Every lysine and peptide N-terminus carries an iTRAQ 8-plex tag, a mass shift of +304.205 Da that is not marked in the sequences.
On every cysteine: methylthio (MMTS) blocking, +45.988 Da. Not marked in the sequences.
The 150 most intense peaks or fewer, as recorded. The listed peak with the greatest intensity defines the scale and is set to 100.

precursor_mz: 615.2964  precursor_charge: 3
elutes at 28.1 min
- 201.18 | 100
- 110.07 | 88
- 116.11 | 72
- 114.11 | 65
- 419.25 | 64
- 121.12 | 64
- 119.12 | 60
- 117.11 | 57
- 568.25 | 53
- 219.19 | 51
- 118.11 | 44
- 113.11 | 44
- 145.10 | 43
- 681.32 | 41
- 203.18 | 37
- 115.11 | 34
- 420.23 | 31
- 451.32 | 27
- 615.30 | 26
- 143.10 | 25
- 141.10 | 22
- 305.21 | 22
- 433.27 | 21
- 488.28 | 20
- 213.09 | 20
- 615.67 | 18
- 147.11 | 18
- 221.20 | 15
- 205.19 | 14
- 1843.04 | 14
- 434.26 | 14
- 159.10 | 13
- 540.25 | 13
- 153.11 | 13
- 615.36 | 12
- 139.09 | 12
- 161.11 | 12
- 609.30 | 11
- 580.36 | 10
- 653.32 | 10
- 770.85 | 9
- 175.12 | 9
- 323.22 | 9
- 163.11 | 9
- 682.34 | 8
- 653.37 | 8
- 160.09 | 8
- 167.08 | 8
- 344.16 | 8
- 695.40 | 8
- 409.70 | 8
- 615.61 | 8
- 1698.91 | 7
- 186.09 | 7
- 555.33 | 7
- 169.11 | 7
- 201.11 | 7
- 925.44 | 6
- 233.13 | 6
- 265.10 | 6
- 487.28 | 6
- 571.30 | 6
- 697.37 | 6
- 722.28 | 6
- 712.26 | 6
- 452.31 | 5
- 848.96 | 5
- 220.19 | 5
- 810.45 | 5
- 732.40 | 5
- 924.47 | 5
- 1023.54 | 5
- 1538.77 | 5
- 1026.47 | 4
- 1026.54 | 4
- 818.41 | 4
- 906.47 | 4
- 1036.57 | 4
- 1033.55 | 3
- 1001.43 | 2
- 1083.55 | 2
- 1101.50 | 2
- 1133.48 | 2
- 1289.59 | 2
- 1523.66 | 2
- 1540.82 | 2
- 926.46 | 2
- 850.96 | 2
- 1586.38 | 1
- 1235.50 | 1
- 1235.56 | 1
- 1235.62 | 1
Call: NCIHTDDDEK
ID confidence: confident
Monoisotopic mass: 1842.8702 Da | Bond coverage: 8 of 9 | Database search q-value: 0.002 | Protein match: Sulfide:quinone oxidoreductase, mitochondrial (SQOR, Q9Y6N5) | Protein positions: 126-135 | Protein's organism: Homo sapiens | Neutral mass: 1842.867 Da
Assignments: 451.32 y1; 580.36 y2; 695.40 y3; 925.44 y5; 1026.47 y6; 419.25 b1; 568.25 b2; 681.32 b3; 818.41 b4; 409.70 b4 2+; 540.25 a2; 609.30 parent-H2O 3+; 615.30 parent 3+; 110.07 imm H; 305.21 tag ion; 113.11 tag reporter; 114.11 tag reporter; 115.11 tag reporter; 116.11 tag reporter; 117.11 tag reporter; 118.11 tag reporter; 119.12 tag reporter; 121.12 tag reporter

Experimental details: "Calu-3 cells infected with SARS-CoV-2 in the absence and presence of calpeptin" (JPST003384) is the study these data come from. Species sampled: Homo sapiens. Sample details: strain: Calu-3; material: cells. Proteins were cut into peptides with trypsin. The experiment used TripleTOF 5600 as its mass spectrometer.